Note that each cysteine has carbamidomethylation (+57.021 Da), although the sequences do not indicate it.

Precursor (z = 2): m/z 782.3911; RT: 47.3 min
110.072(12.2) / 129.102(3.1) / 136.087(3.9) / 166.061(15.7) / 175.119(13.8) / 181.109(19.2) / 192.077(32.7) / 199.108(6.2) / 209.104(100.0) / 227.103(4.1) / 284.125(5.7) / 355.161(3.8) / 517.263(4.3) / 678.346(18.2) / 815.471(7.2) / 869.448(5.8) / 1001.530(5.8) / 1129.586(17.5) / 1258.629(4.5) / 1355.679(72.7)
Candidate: AHPEGAADDVELAIR (0.90)
Modified residues: none | Molecular formula: C66H106N20O24 | Calculated monoisotopic mass: 1562.7689 Da | Matched intensity: 82% | Measured neutral mass: 1562.768 Da | Order not fixed by the main ion series: A1-H2, G5-A6, A7-D8, D9-I14
Ion assignments: immonium H = 110.072 | y1 = 175.119 | a2 = 181.109 | internal PE-CO = 199.108 | b2 = 209.104 | internal PE = 227.103 | internal PEG = 284.125 | internal PEGA = 355.161 | y13++ = 678.346 | y7 = 815.471 | y9 = 1001.530 | y11 = 1129.586 | y12 = 1258.629 | y13 = 1355.679

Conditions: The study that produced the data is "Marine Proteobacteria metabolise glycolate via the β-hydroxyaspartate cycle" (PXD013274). Organism(s): Paracoccus denitrificans PD1222. Protein digestion was performed with trypsin. Spectra were acquired on Q Exactive.